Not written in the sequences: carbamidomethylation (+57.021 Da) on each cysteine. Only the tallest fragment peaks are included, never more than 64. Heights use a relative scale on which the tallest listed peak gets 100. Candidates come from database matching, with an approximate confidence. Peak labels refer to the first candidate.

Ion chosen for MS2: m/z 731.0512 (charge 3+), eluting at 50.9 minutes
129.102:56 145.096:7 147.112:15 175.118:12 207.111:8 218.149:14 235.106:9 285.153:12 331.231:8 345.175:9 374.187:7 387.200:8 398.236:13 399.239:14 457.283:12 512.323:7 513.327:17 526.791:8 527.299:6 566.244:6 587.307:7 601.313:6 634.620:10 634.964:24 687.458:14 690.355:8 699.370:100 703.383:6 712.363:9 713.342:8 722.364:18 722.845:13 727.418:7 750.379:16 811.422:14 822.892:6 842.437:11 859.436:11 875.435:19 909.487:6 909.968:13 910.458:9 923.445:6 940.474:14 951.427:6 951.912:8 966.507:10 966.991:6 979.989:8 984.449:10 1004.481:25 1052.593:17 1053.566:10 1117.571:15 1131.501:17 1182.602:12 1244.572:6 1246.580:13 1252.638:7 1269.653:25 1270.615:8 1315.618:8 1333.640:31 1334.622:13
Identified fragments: 175.118 y1; 345.175 b6^2; 374.187 b3; 457.283 y4; 526.791 y10^2; 727.418 y7; 842.437 y8; 859.436 b16-17^2; 909.487 y17^2; 966.507 y18^2; 1052.593 y10
Call: MKNPFAHLAEPLDAAQPGKR
Reliability: fairly confident
Formula: C97H155N29O27S
Precursor error: -2.3 ppm
Backbone bonds with an ion: 8 of 19
Protein: Cytoplasmic aconitate hydratase (Aco1, P28271)
Protein positions: 1-20
Measured neutral mass: 2190.132 Da
Residues the ladder does not order: M1-K2, P4-A6, H7-E10, P11-L12, A14-Q16, P17-K19
Probably mixed in: KSEIEYYAM[Oxidation]LAK, 2+, precursor 731.37. Ions: 147.112 y1; 218.149 y2; 331.231 y3; 712.363 y6; 875.435 y7; 1131.501 b9; 1315.618 b11

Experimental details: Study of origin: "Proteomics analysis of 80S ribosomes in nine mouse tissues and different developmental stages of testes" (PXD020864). This one is from Mus musculus. Recorded for this sample: material: liver; time: adult; extract: 80S ribosome (monosome) proteins. Protease: trypsin. The instrument in this experiment was Orbitrap Fusion Lumos; ions were fragmented by HCD.